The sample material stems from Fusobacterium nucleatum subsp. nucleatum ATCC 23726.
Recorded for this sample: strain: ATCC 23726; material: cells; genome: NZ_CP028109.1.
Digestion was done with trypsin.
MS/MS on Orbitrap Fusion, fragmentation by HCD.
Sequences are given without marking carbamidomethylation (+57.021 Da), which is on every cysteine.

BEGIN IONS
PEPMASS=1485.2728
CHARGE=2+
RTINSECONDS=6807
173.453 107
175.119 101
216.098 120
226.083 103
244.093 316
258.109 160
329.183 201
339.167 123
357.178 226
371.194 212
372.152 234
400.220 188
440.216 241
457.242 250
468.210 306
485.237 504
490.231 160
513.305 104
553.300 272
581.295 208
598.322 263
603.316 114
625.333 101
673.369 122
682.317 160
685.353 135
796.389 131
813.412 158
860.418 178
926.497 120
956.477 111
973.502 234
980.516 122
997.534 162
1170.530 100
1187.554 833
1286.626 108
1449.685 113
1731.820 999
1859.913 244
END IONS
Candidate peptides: {"GAENILSQIAIKPGQYVPGNMYFTTTR": "90%"}
Chemical formula: C133H209N35O40S; Calculated monoisotopic mass: 2968.5117 Da; Mass error: +6.5 ppm; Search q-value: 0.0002; Neutral mass: 2968.531 Da; Order taken from the database: G1-E3, P13-Q15, P18-Y22, F23-T26
Peak annotations:
175.119,y1
216.098,int SQ
226.083,int EN-H2O
244.093,int EN
258.109,b3
329.183,int LSQ
339.167,int ENI-H2O
357.178,int ENI
372.152,b4
400.220,int SQIA
457.242,a5
468.210,b5-NH3
485.237,b5
581.295,b6-NH3
598.322,b6
625.333,y5
685.353,b7
796.389,b8-NH3
813.412,b8
926.497,b9
980.516,b10-NH3
997.534,b10
1170.530,y10-NH3
1187.554,y10
1286.626,y11
1449.685,y12
1731.820,y15
1859.913,y16